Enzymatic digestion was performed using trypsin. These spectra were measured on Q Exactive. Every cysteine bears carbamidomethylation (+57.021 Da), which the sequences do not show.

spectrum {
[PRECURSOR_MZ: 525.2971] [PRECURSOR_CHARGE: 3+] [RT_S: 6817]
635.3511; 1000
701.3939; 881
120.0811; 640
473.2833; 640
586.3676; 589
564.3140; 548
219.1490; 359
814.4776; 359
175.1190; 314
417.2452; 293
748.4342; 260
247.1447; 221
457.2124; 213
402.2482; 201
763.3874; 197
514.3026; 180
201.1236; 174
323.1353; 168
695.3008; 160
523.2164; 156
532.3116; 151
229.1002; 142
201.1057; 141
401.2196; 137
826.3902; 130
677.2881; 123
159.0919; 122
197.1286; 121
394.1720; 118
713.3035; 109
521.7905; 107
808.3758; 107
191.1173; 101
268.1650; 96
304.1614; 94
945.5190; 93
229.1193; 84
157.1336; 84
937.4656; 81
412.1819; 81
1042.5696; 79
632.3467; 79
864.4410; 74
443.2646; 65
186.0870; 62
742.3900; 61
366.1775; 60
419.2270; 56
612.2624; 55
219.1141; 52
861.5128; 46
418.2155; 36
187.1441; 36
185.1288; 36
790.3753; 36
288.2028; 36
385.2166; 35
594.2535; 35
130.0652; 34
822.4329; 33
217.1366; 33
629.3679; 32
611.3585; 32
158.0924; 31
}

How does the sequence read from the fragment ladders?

The precursor ion at m/z 525.2971 carries charge 3+, so its neutral mass is 1572.869 Da.

Stepping through the y ions from the C-terminus, beginning from water plus a proton (19.018):
y1 175.1190: +156.1012 = R
y2 288.2028: +113.0838 = L/I
y3 402.2482: +114.0454 = N
y4 473.2833: +71.0351 = A
y5 586.3676: +113.0843 = L/I
y6 701.3939: +115.0263 = D
y7 814.4776: +113.0837 = L/I
y8 945.5190: +131.0414 = M
y9 1042.5696: +97.0506 = P
From the last y ion to the whole peptide (MH+): 531.31 = a gap that this step does not resolve

b series, read from the N-terminus, beginning at a proton (1.007):
b2 247.1447: +246.1374 = tentatively F + V, order unknown
b ion 532.3116: +285.1669 = tentatively V + W, order unknown
b ion 629.3679: +97.0563 = P

The steps fix <246.1374><285.1669>PMLDLANLR, where a mass stands for residues that they leave open. Read L as L or I.

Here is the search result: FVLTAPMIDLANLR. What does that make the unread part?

Gap 246.1374 -> FV (246.137)
Gap 285.1669 -> LTA (285.169)
Total: 1572.870 Da calculated, 1572.869 Da from the precursor.

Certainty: firm, 99%
Assigned peaks: 120.08 is Imm-F, 157.13 is int. LA-CO, 158.09 is y1-NH3, 175.12 is y1, 185.13 is int. LA, 186.09 is int. AN, 201.11 is int. PM-CO, 201.12 is int. ID-CO, 219.15 is a2, 229.10 is int. PM, 229.12 is int. ID, 247.14 is b2, 288.20 is y2, 385.22 is y3-NH3, 402.25 is y3, 443.26 is b4-H2O, 457.21 is int. PMID, 473.28 is y4, 514.30 is b5-H2O, 521.79 is y9 2+, 532.31 is b5, 586.37 is y5, 611.36 is b6-H2O, 629.37 is b6, 701.39 is y6, 742.39 is b7-H2O, 814.48 is y7, 945.52 is y8, 1042.57 is y9